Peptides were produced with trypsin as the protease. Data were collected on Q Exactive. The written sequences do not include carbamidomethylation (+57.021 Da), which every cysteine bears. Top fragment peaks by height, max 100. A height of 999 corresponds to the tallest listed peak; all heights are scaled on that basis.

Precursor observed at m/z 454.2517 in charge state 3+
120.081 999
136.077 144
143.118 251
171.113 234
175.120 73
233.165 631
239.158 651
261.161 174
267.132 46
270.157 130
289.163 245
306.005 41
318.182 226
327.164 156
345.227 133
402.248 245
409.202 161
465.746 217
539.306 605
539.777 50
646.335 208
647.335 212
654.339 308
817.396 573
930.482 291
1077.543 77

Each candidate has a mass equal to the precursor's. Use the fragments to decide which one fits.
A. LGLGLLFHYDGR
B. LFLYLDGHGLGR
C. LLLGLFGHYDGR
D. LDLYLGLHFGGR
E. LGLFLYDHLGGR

Final answer: E, LGLFLYDHLGGR. Matches (b and y ions) = 3 for A, 6 for B, 1 for C, 2 for D and 12 for E.

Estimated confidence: confident
Marked peaks:
120.081 immonium F
136.077 immonium Y
143.118 a2
171.113 b2
175.120 y1
233.165 internal LF-CO
261.161 internal LF
270.157 y5^2
289.163 y3
318.182 internal GLF
402.248 y4
409.202 y7^2
465.746 y8^2
539.306 y5
654.339 y6
817.396 y7
930.482 y8
1077.543 y9